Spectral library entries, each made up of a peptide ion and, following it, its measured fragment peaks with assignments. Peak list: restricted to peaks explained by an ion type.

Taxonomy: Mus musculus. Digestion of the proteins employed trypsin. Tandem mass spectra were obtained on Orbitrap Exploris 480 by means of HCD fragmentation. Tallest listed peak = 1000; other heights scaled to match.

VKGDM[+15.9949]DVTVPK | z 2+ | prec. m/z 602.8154
```text
#1 977.457 (rel. int. 181) y9
#2 961.465 (rel. int. 100) b9
#3 943.454 (rel. int. 43) b9-H2O
#4 933.469 (rel. int. 38) a9
#5 913.462 (rel. int. 141) y9-CH4SO
#6 897.465 (rel. int. 63) b9-CH4SO
#7 862.395 (rel. int. 118) b8
#8 844.388 (rel. int. 86) b8-H2O
#9 798.403 (rel. int. 62) b8-CH4SO
#10 761.340 (rel. int. 40) b7
#11 662.285 (rel. int. 39) b6
#12 598.283 (rel. int. 32) b6-CH4SO
#13 570.816 (rel. int. 42) parent-CH4SO++
#14 553.288 (rel. int. 118) y10++
#15 521.280 (rel. int. 74) y10-CH4SO++
#16 444.284 (rel. int. 31) y4
#17 343.235 (rel. int. 48) y3
#18 244.165 (rel. int. 796) y2
#19 228.171 (rel. int. 59) b2
#20 226.155 (rel. int. 150) y2-H2O
#21 211.143 (rel. int. 31) b2-NH3
#22 147.113 (rel. int. 216) y1
#23 130.087 (rel. int. 63) y1-NH3
#24 129.102 (rel. int. 1000) y1-H2O
```
Confidence: near certain, 99%

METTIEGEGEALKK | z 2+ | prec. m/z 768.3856
```text
#1 1275.681 (rel. int. 387) y12
#2 1174.630 (rel. int. 313) y11
#3 1073.582 (rel. int. 483) y10
#4 960.499 (rel. int. 1000) y9
#5 942.489 (rel. int. 237) y9-H2O
#6 831.457 (rel. int. 732) y8
#7 774.436 (rel. int. 90) y7
#8 645.393 (rel. int. 205) y6
#9 638.348 (rel. int. 102) y12++
#10 558.264 (rel. int. 84) b5-H2O
#11 463.185 (rel. int. 106) b4
#12 459.330 (rel. int. 151) y4
#13 445.172 (rel. int. 421) b4-H2O
#14 362.139 (rel. int. 208) b3
#15 344.129 (rel. int. 170) b3-H2O
#16 275.208 (rel. int. 271) y2
#17 261.090 (rel. int. 763) b2
#18 233.095 (rel. int. 531) a2
#19 215.138 (rel. int. 74) internal TI
#20 203.103 (rel. int. 106) internal TT
#21 187.144 (rel. int. 99) internal TI-CO
#22 185.092 (rel. int. 154) internal TT-H2O
#23 147.113 (rel. int. 224) y1
#24 130.086 (rel. int. 136) y1-NH3
#25 129.102 (rel. int. 530) y1-H2O
```
Confidence: near certain, 99%

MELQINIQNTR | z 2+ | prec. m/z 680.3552
```text
#1 1099.631 (rel. int. 351) y9
#2 986.542 (rel. int. 679) y8
#3 969.498 (rel. int. 212) y8-NH3
#4 858.477 (rel. int. 995) y7
#5 745.395 (rel. int. 977) y6
#6 631.345 (rel. int. 236) y5
#7 518.267 (rel. int. 315) y4
#8 374.175 (rel. int. 318) b3
#9 261.090 (rel. int. 1000) b2
#10 233.096 (rel. int. 570) a2
#11 175.119 (rel. int. 749) y1
```
Confidence: near certain, 99%

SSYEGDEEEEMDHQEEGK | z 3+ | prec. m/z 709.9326
```text
#1 1231.482 (rel. int. 74) y10
#2 1102.429 (rel. int. 106) y9
#3 973.411 (rel. int. 103) y8
#4 895.830 (rel. int. 94) y15++
#5 886.817 (rel. int. 72) y15-H2O++
#6 842.354 (rel. int. 73) y7
#7 831.304 (rel. int. 182) y14++
#8 745.286 (rel. int. 36) y12++
#9 736.275 (rel. int. 53) y12-H2O++
#10 727.339 (rel. int. 104) y6
#11 590.269 (rel. int. 61) y5
#12 572.266 (rel. int. 43) y5-H2O
#13 462.214 (rel. int. 63) y4
#14 333.175 (rel. int. 58) y3
#15 320.125 (rel. int. 131) b3-H2O
#16 315.164 (rel. int. 52) y3-H2O
#17 302.095 (rel. int. 53) internal EGD
#18 293.112 (rel. int. 100) internal YE
#19 284.086 (rel. int. 37) internal EGD-H2O
#20 265.118 (rel. int. 151) internal YE-CO
#21 259.091 (rel. int. 64) internal EE
#22 251.101 (rel. int. 54) internal SY
#23 241.082 (rel. int. 44) internal EE-H2O
#24 223.108 (rel. int. 92) internal SY-CO
#25 204.134 (rel. int. 127) y2
#26 186.123 (rel. int. 46) y2-H2O
#27 175.071 (rel. int. 94) b2
#28 173.055 (rel. int. 37) internal GD
#29 147.113 (rel. int. 162) y1
#30 147.077 (rel. int. 166) a2
#31 136.076 (rel. int. 1000) imm. Y
#32 130.086 (rel. int. 95) y1-NH3
#33 129.102 (rel. int. 193) y1-H2O
#34 110.071 (rel. int. 108) imm. H
```
Confidence: near certain, 99%